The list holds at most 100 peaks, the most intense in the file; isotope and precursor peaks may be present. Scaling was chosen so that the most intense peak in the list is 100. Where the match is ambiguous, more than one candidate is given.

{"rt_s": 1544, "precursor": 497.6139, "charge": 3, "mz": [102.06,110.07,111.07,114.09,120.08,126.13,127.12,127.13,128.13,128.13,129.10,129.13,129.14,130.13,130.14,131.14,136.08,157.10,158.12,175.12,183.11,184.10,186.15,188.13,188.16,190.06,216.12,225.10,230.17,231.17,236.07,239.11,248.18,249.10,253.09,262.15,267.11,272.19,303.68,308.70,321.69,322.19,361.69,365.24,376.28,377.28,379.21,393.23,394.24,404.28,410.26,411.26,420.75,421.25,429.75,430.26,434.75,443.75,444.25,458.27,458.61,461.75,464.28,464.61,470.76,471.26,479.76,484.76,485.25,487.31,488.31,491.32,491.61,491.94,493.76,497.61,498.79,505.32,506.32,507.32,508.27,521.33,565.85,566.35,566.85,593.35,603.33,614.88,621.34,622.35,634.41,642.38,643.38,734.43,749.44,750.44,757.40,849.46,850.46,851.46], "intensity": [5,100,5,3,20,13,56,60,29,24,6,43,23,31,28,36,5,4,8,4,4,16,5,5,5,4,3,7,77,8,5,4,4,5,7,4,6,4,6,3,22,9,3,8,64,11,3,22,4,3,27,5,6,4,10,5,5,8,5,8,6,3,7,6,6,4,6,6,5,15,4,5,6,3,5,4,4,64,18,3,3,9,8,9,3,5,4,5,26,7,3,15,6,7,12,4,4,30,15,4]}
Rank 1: [+229.1629]-YK[+100.0160]LDHEK[+229.1629]
Conf.: fairly high
Not ruled out: none in contention
Elemental formula: C62[13C]8H109N13[15N]2O20
Explained intensity: 76%
Backbone bonds with an ion: 6 of 6
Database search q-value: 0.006
Protein match: Nebulin (Neb, A0A571BF58)
Residues: 4732-4738
Residues whose order the peaks leave open: none
Fragment matches:
- y1+, 376.28
- y2+, 505.32
- y3+, 642.38
- y3++, 321.69
- y4+, 757.40
- y4++, 379.21
- b1+, 393.23
- b2+, 621.34
- b3+, 734.43
- b4+, 849.46
- b5++, 493.76
- y2-H2O+, 487.31
- b2-H2O+, 603.33
- b5-H2O++, 484.76
- a1+, 365.24
- a2+, 593.35
- parent-H2O+++, 491.61
- int DH-CO, 225.10
- int HE-CO, 239.11
- int HE-H2O, 249.10
- int DH, 253.09
- int HE, 267.11
- E immonium, 102.06
- H immonium, 110.07
- Y immonium, 136.08
- intact tag, 230.17
- reporter, 126.13
- reporter, 127.12
- reporter, 127.13
- reporter, 128.13
- reporter, 128.13
- reporter, 129.13
- reporter, 129.14
- reporter, 130.13
- reporter, 130.14
- reporter, 131.14
- H immonium isotope, 111.07
- intact tag isotope, 231.17
- y3++ isotope, 322.19
- y1+ isotope, 377.28
- b1+ isotope, 394.24
- b5-H2O++ isotope, 485.25
- y2-H2O+ isotope, 488.31
- parent-H2O+++ isotope, 491.94
- y2+ isotope, 506.32
- y2+ 2nd isotope, 507.32
- b2+ isotope, 622.35
- y3+ isotope, 643.38
- b4+ isotope, 850.46
- b4+ 2nd isotope, 851.46

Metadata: The sample is from Mus musculus. The sample: strain: C57BL/6 background; material: tibialis anterior muscle; health: mixed: healthy and Duchenne muscular dystrophy models; multiplexed genotypes: wild type, mdx, mdx52 (3 mice each); fraction: IEF fraction 63. The protease used was trypsin. Fragmentation by HCD; spectra measured on Q Exactive.